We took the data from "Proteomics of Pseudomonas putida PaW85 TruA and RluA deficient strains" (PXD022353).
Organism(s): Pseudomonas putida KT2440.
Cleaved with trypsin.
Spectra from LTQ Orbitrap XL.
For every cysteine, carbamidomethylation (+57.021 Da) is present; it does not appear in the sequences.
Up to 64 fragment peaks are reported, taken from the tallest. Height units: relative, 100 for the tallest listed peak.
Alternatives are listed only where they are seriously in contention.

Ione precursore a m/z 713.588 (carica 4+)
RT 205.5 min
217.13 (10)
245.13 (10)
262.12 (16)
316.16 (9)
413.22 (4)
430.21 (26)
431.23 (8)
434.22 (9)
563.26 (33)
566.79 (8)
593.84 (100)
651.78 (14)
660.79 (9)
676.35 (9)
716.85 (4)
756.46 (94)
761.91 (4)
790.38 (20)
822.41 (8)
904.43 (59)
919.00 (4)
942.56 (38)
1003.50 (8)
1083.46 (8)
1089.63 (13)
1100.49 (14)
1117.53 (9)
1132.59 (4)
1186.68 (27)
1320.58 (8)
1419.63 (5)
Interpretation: QMLDHAAEFGYGVPAFNVNNLEQMR [high]
Bonds covered: 10 of 24
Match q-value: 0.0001
Protein: Fructose-1,6-bisphosphate aldolase (fba, Q88D67)
Protein positions: 8-32
Observed mass: 2850.323 Da
Order taken from the database: Q1-G10, Y11-G12, P14-F16, Q23-R25
Labelled peaks: 316.16 PAF internal; 430.21 PAFN internal; 434.22 y3; 563.26 y4; 651.78 b12-H2O^2+; 660.79 b12^2+; 676.35 y5; 716.85 y12^2+; 790.38 y6; 904.43 y7; 1003.50 y8; 1083.46 b10-NH3; 1100.49 b10; 1117.53 y9; 1320.58 b12; 1419.63 b13
Probably co-isolated: AGLPFSVPALTLNK (2+), giving 756.46 y7; 942.56 y9; 1089.63 y10; 1186.68 y11